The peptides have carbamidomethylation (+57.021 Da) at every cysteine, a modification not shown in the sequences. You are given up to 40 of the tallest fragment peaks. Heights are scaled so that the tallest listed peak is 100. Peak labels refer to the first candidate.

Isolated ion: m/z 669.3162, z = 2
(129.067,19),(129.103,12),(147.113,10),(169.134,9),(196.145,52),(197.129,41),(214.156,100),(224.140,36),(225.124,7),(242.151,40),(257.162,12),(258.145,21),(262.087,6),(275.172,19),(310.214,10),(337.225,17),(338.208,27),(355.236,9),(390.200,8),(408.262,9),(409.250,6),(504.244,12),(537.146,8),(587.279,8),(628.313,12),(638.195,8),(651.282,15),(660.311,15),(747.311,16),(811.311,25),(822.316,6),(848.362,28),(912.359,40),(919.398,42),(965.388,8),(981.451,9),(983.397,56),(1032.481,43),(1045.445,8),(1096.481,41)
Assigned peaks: 147.113 (y1 +K), 275.172 (y2 +Q), 390.200 (y3 +D), 504.244 (y4 +N), 651.282 (y5 +M[Oxidation]), 811.311 (y6 +C), 912.359 (y7 +T), 983.397 (y8 +A), 1096.481 (y9 +I), 242.151 (b2 +QI), 355.236 (b3 +I), 129.103 (y1-H2O), 257.162 (y2-H2O), 258.145 (y2-NH3), 587.279 (y5-CH4SO), 747.311 (y6-CH4SO), 848.362 (y7-CH4SO), 919.398 (y8-CH4SO), 965.388 (y8-H2O), 1032.481 (y9-CH4SO), 224.140 (b2-H2O), 225.124 (b2-NH3), 337.225 (b3-H2O), 338.208 (b3-NH3), 408.262 (b4-H2O), 409.250 (b4-NH3), 1045.445 (b9-H2O), 214.156 (a2), 660.311 (p-H2O(2+)), 262.087 (internal-TC), 537.146 (internal-CM[Oxidation]ND)
Hits:
  QIIATCM[Oxidation]NDQK 0.99
Modified residues: oxidation on M7
Precursor error: +4.7 ppm
Matched intensity: 81%
Observed mass: 1336.618 Da

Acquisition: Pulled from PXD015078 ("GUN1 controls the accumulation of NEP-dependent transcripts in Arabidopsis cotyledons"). Taxon: Arabidopsis thaliana. The sample: strain: Col-0; genotype: wild type; material: seedlings (cotyledons); treatment: none (no lincomycin); time: 6 days after sowing; extract: soluble protein fraction. Peptides were generated by digestion with trypsin. Tandem mass spectra were obtained on Q Exactive.